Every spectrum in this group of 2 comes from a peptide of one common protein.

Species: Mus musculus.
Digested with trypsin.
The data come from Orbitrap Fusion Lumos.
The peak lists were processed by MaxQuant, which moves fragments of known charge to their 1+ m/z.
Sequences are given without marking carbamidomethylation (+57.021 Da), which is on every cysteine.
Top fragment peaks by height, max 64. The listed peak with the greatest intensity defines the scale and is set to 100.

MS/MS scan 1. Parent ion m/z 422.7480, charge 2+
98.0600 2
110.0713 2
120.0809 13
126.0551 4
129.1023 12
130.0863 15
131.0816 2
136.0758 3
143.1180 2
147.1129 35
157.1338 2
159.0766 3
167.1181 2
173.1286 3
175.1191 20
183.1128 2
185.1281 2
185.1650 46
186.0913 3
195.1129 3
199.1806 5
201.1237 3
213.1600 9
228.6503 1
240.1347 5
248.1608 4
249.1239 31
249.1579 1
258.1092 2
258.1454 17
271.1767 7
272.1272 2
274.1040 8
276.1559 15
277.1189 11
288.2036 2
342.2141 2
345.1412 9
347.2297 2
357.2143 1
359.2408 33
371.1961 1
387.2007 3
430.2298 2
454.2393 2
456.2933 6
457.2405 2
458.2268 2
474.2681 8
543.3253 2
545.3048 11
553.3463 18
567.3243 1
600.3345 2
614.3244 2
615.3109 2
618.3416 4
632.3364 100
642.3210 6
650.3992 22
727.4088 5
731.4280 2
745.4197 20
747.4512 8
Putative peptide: VLSADALR
Confidence: confident, 99%
Labelled peaks:
98.0600 2 unknown
110.0713 2 unknown
120.0809 13 unknown
126.0551 4 unknown
129.1023 12 unknown
130.0863 15 unknown
131.0816 2 SA-CO internal
136.0758 3 unknown
143.1180 2 unknown
147.1129 35 unknown
157.1338 2 AL-CO internal
159.0766 3 SA internal
167.1181 2 unknown
173.1286 3 LS-CO internal
175.1191 20 y1
183.1128 2 LS-H2O internal
185.1281 2 AL internal
185.1650 46 a2
186.0913 3 unknown
195.1129 3 unknown
199.1806 5 unknown
201.1237 3 LS internal
213.1600 9 b2
228.6503 1 unknown
240.1347 5 unknown
248.1608 4 unknown
249.1239 31 unknown
249.1579 1 unknown
258.1092 2 ADA internal
258.1454 17 unknown
271.1767 7 y2-NH3
272.1272 2 unknown
274.1040 8 SAD internal
276.1559 15 unknown
277.1189 11 unknown
288.2036 2 y2
342.2141 2 y3-NH3
345.1412 9 SADA internal
347.2297 2 unknown
357.2143 1 unknown
359.2408 33 y3
371.1961 1 ADAL internal
387.2007 3 unknown
430.2298 2 unknown
454.2393 2 unknown
456.2933 6 unknown
457.2405 2 y4-NH3
458.2268 2 unknown
474.2681 8 y4
543.3253 2 unknown
545.3048 11 y5
553.3463 18 unknown
567.3243 1 unknown
600.3345 2 unknown
614.3244 2 y6-H2O
615.3109 2 y6-NH3
618.3416 4 unknown
632.3364 100 y6
642.3210 6 unknown
650.3992 22 unknown
727.4088 5 y7-H2O
731.4280 2 unknown
745.4197 20 y7
747.4512 8 unknown

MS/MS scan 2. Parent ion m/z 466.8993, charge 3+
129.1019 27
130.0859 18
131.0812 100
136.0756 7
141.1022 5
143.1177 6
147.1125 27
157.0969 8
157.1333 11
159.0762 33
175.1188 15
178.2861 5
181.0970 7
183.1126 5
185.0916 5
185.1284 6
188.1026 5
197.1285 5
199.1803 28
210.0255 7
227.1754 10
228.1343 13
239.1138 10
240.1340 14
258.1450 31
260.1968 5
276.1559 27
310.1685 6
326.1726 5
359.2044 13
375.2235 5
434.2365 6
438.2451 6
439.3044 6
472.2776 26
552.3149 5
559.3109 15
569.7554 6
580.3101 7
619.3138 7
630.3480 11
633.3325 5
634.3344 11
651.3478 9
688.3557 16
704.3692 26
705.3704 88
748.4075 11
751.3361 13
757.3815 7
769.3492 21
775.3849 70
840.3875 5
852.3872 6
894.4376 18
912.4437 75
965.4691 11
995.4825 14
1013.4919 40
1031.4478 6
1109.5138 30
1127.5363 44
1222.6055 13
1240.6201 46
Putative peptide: SALNTHSESPVEK
Confidence: confident, 99%
Labelled peaks:
129.1019 27 y1-H2O
130.0859 18 y1-NH3
131.0812 100 a2
136.0756 7 unknown
141.1022 5 unknown
143.1177 6 unknown
147.1125 27 y1
157.0969 8 SP-CO internal
157.1333 11 AL-CO internal
159.0762 33 b2
175.1188 15 unknown
178.2861 5 unknown
181.0970 7 unknown
183.1126 5 unknown
185.0916 5 SP internal
185.1284 6 AL internal
188.1026 5 unknown
197.1285 5 PV internal
199.1803 28 unknown
210.0255 7 unknown
227.1754 10 unknown
228.1343 13 LN internal
239.1138 10 TH internal
240.1340 14 unknown
258.1450 31 y2-H2O
260.1968 5 unknown
276.1559 27 y2
310.1685 6 unknown
326.1726 5 PVE internal
359.2044 13 unknown
375.2235 5 y3
434.2365 6 unknown
438.2451 6 unknown
439.3044 6 unknown
472.2776 26 y4
552.3149 5 unknown
559.3109 15 y5
569.7554 6 unknown
580.3101 7 unknown
619.3138 7 unknown
630.3480 11 unknown
633.3325 5 unknown
634.3344 11 unknown
651.3478 9 unknown
688.3557 16 y6
704.3692 26 unknown
705.3704 88 unknown
748.4075 11 unknown
751.3361 13 unknown
757.3815 7 y7-H2O
769.3492 21 unknown
775.3849 70 y7
840.3875 5 b8
852.3872 6 unknown
894.4376 18 y8-H2O
912.4437 75 y8
965.4691 11 unknown
995.4825 14 y9-H2O
1013.4919 40 y9
1031.4478 6 unknown
1109.5138 30 unknown
1127.5363 44 y10
1222.6055 13 y11-H2O
1240.6201 46 y11

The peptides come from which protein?
Protein RRP5 homolog (Pdcd11, Q6NS46).